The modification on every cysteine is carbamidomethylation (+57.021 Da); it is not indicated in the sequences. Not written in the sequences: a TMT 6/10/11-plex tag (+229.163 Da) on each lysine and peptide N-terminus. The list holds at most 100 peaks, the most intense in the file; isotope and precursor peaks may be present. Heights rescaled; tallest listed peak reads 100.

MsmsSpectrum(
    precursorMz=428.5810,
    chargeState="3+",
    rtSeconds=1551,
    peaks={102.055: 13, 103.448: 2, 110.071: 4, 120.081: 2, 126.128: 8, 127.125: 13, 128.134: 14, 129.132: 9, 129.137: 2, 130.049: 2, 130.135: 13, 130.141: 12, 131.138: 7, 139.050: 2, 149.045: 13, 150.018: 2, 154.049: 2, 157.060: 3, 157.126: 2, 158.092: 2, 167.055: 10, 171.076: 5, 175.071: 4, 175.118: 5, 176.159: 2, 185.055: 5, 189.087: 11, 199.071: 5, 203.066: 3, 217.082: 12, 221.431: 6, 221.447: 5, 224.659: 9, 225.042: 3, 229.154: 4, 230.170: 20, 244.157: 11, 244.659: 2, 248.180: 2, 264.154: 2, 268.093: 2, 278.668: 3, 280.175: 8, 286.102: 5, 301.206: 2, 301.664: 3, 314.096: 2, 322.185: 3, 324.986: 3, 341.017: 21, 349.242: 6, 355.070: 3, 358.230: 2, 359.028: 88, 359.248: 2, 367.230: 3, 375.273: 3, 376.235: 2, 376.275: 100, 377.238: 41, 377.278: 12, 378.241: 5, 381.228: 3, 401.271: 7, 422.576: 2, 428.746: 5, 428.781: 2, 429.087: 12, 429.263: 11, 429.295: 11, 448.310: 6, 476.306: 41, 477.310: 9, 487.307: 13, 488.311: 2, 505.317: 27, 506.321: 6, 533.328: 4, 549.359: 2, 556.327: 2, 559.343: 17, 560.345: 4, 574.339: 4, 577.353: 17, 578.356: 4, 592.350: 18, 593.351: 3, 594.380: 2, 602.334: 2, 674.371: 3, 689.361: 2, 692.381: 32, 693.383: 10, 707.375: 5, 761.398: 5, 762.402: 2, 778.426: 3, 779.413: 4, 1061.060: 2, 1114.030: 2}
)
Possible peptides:
1. AIYDSEK, moderate, 75%
Identified fragments:
102.06,E immonium
126.13,reporter ion
127.13,reporter ion
128.13,reporter ion
129.13,reporter ion
129.14,reporter ion
130.14,reporter ion
130.14,reporter ion
131.14,reporter ion
230.17,cleaved tag
244.16,y2-H2O 2+
244.66,y2-H2O 2+ M+1
301.21,b1
359.25,y1-NH3
376.28,y1
377.28,y1 M+1
422.58,p-H2O 3+
487.31,y2-H2O
488.31,y2-H2O M+1
505.32,y2
506.32,y2 M+1
549.36,a3
559.34,b3-H2O
560.35,b3-H2O M+1
574.34,y3-H2O
577.35,b3
578.36,b3 M+1
592.35,y3
593.35,y3 M+1
674.37,b4-H2O
689.36,y4-H2O
692.38,b4
693.38,b4 M+1
707.38,y4
761.40,b5-H2O
762.40,b5-H2O M+1
779.41,b5

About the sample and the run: This sample is of Oceanidesulfovibrio marinus origin. Cells lysed by sonication in 8 M urea; reduced, alkylated, trypsin digested; TMT labelled, pooled; high-pH reverse-phase fractionation; nanoLC-MS/MS on Q Exactive Plus, NSI positive mode, data-dependent acquisition. Recorded for this sample: run type: fraction series; strain: CS1; material: cells. Digestion of the proteins employed trypsin. How were the spectra acquired? On Q Exactive Plus, using HCD.